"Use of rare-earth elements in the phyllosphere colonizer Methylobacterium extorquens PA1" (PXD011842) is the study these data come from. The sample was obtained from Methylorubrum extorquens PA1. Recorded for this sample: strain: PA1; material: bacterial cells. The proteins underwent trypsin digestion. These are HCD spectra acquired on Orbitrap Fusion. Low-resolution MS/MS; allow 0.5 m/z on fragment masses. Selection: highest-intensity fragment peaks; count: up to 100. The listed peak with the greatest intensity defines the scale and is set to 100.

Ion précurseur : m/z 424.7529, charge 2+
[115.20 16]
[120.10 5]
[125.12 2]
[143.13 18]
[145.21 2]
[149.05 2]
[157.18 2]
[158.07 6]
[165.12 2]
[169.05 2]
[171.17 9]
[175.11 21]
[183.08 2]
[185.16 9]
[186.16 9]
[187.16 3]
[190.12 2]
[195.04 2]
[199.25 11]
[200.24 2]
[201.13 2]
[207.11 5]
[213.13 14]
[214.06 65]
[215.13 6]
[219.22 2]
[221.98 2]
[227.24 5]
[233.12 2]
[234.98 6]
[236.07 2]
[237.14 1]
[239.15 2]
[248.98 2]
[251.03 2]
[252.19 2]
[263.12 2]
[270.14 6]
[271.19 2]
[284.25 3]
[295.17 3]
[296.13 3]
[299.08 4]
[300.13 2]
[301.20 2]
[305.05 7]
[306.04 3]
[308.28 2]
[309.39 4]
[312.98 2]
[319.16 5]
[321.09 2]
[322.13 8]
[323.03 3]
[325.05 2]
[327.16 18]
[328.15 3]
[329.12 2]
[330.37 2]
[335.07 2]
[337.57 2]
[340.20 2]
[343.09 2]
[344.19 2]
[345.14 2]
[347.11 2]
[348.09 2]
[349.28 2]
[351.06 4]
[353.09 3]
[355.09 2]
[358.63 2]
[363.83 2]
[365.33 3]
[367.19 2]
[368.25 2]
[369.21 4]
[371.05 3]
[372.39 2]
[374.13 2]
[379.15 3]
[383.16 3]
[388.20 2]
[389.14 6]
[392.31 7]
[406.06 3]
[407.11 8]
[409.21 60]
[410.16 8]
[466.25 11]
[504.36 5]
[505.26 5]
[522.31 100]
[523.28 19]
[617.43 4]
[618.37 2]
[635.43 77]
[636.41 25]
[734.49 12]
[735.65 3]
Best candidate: VINLSFR
ID confidence: near certain, 99%
Modifications: none | Molecular formula: C39H65N11O10 | Calculated mass: 847.4916 Da | Share of listed intensity explained: 37% | Backbone bonds with an ion: 5 of 6 | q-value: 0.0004 | Source protein: Uncharacterized protein (KEC54_20000, A0AAX3WCE9) | Location: 178-184 | Neutral mass: 847.491 Da | Residues whose order the peaks leave open: V1-I2
Assignments: 120.10 -> imm. F, 158.07 -> y1-NH3+, 175.11 -> y1+, 185.16 -> a2+, 213.13 -> b2+, 322.13 -> y2+, 327.16 -> b3+, 409.21 -> y3+, 410.16 -> y3+ iso1, 504.36 -> y4-H2O+, 522.31 -> y4+, 523.28 -> y4+ iso1